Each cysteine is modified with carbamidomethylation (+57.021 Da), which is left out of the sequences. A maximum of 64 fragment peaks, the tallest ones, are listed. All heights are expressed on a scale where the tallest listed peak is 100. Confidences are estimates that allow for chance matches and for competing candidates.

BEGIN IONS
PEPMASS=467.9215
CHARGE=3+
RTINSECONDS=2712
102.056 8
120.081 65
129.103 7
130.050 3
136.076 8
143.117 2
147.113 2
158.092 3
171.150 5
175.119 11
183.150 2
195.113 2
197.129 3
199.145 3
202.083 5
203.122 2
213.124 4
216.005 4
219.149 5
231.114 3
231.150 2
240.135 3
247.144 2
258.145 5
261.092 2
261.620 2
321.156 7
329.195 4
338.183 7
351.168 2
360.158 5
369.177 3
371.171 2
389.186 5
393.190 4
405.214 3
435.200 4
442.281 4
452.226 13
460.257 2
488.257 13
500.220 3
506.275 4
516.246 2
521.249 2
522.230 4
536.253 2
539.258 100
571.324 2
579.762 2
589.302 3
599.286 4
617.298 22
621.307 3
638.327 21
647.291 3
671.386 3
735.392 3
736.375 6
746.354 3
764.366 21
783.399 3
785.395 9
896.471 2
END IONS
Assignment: ELRPETGLLAM[Oxidation]R (good)
Molecular formula: C59H104N18O19S
Monoisotopic mass: 1400.7446 Da
Explained intensity: 9%
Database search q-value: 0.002
Species: Ectocarpus siliculosus
Precursor neutral mass: 1400.743 Da
Stretches of unproven order: E1-G7, A10-M11
Peak annotations: a1 102.056, y1-NH3 158.092, y1 175.119, b4-NH3++ 240.135, y3-CH4SO 329.195, y3 393.190, y4 506.275, b7 783.399, b8 896.471
Probable second peptide in the scan: KEMVEFVSNYR (3+, m/z 467.90): b2 258.145, y2 338.183, b3 389.186, y3 452.226, b4 488.257, y4 539.258, b5 617.298, y5 638.327, b6 764.366, y6 785.395

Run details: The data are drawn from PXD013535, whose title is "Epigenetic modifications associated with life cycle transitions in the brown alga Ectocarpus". Organism: Ectocarpus siliculosus. Experimental condition: strain: Ec32; material: histones from isolated nuclei; extract: acid-extracted histones, SDS-PAGE gel band, protease digest. The digesting enzyme was trypsin. Peptides were fragmented with HCD and the spectra were recorded on Q Exactive HF-X.